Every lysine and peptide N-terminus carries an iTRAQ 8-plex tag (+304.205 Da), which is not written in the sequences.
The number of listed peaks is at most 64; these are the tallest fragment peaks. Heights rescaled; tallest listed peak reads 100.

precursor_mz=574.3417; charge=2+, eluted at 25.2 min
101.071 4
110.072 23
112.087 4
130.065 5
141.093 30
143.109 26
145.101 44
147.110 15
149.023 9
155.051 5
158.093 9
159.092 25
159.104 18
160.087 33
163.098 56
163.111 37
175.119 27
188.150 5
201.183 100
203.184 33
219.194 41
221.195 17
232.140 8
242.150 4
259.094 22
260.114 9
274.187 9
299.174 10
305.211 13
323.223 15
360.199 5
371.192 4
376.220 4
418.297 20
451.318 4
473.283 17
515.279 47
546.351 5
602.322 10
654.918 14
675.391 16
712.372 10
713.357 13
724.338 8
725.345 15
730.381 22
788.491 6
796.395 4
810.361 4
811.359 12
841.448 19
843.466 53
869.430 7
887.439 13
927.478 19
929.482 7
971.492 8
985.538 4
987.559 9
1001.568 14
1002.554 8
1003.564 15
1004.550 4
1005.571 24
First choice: LQELQGR (confidence 0.60) or LQEIQGR (confidence 0.40)
Fragment matches (best match): {"101.071": "Q immonium", "112.087": "R-NH3 immonium", "158.093": "y1-NH3", "175.119": "y1", "232.140": "y2", "305.211": "cleaved tag", "360.199": "y3", "418.297": "b1", "473.283": "y4", "546.351": "b2", "602.322": "y5", "675.391": "b3", "712.372": "y6-H2O", "713.357": "y6-NH3", "730.381": "y6", "788.491": "b4"}

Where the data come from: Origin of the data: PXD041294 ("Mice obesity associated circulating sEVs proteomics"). The sample: organism: Mus musculus; strain: C57BL/6; material: circulating small extracellular vesicles from blood; extract: ultracentrifugation-purified small extracellular vesicles, tryptic peptides; diet: control diet and high fat diet samples mixed (iTRAQ). The protease here was trypsin. Source instrument: Q Exactive.